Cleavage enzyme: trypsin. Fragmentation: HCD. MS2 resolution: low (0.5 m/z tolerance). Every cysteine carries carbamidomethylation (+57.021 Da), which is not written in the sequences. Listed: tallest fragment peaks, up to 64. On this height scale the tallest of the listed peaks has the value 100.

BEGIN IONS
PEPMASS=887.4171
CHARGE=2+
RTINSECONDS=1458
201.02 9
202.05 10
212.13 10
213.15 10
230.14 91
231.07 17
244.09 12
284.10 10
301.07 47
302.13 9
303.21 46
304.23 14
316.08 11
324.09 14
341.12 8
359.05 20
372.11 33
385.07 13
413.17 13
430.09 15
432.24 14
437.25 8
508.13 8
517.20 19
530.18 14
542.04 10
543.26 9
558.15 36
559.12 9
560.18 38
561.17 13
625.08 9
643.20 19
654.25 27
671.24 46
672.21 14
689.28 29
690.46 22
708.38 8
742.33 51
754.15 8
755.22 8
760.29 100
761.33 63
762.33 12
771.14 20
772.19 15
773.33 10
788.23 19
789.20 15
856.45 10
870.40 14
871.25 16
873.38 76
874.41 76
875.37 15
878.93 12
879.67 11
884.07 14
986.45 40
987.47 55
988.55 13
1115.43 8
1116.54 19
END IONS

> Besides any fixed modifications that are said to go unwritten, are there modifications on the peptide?
None.

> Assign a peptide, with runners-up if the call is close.
DNAEDNEIIAEQEKR - almost certain, 99%

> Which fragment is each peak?
m/z 202.05: a2
m/z 230.14: b2
m/z 284.10: b3-NH3
m/z 301.07: b3
m/z 303.21: y2
m/z 430.09: b4
m/z 432.24: y3
m/z 437.25: y7++
m/z 517.20: a5
m/z 558.15: y9++
m/z 560.18: y4
m/z 561.17: y4 iso1
m/z 671.24: y5-H2O
m/z 672.21: y5-H2O iso1
m/z 689.28: y5
m/z 742.33: y6-H2O
m/z 760.29: y6
m/z 761.33: y6 iso1
m/z 771.14: b7-NH3
m/z 788.23: b7
m/z 873.38: y7
m/z 986.45: y8
m/z 1115.43: y9

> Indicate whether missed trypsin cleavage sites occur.
1 skipped, after K14.

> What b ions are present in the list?
b2, b3, b4 and b7.

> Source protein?
Uncharacterized membrane protein YubF (yubF, O32082), residues 65 to 79.

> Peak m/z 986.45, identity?
m/z 986.45 is labelled y8, which refers to the last 8 residues (IIAEQEKR), charge 1+.